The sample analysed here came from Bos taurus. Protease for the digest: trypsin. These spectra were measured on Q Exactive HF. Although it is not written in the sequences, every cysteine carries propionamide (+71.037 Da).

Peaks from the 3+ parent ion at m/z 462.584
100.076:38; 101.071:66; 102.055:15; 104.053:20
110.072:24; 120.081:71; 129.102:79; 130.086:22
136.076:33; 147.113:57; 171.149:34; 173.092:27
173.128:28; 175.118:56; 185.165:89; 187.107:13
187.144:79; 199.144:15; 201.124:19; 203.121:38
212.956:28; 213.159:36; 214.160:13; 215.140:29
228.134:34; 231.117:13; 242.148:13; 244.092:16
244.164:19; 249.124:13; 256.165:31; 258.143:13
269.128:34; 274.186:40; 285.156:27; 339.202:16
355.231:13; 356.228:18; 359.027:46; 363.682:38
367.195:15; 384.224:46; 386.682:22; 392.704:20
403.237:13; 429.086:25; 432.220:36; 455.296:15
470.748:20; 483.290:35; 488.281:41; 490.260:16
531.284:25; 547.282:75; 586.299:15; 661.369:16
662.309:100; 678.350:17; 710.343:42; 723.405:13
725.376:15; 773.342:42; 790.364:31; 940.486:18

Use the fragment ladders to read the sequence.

Precursor m/z 462.584 at 3+ works out to 1384.730 Da neutral mass.

Stepping through the y ions from the C-terminus, beginning from water plus a proton (19.018):
y1 175.118: +156.100 = R
y2 274.186: +99.068 = V
y4 490.260: +216.074 = possibly D + T, or E + S
y5 547.282: +57.022 = G
y6 662.309: +115.027 = D
y7 790.364: +128.055 = Q
What remains between the final y ion and the whole peptide (MH+)? 595.37 = unidentified residues

From the N-terminus, the b series, with one proton (1.007) as its origin:
b2 228.134: +227.127 = possibly A + R, or L/I + N, or Q + V
b3 285.156: +57.022 = G
b4 384.224: +99.068 = V
b5 483.290: +99.066 = V

Given the precursor mass, the b ion at 483.290 and the y ion at 790.364 break bonds that are 113.09 apart: L/I

The steps fix <227.127>GVVLQDG<216.074>VR, where a mass stands for residues that they leave open. I and L are not distinguished.

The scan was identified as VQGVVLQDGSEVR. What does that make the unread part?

The gap of 227.127 is VQ, calculated 227.127.
The gap of 216.074 is SE, calculated 216.075.
Whole peptide: calculated 1384.731 Da, measured 1384.730.

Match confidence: very strong
Identified fragments: 175.118 [y1], 274.186 [y2], 490.260 [y4], 547.282 [y5], 662.309 [y6], 790.364 [y7], 228.134 [b2], 285.156 [b3], 384.224 [b4], 483.290 [b5], 773.342 [y7-NH3], 386.682 [y7-H2O^2], 367.195 [b4-NH3], 356.228 [a4], 455.296 [a5], 256.165 [internal GVV], 101.071 [immonium Q], 102.055 [immonium E]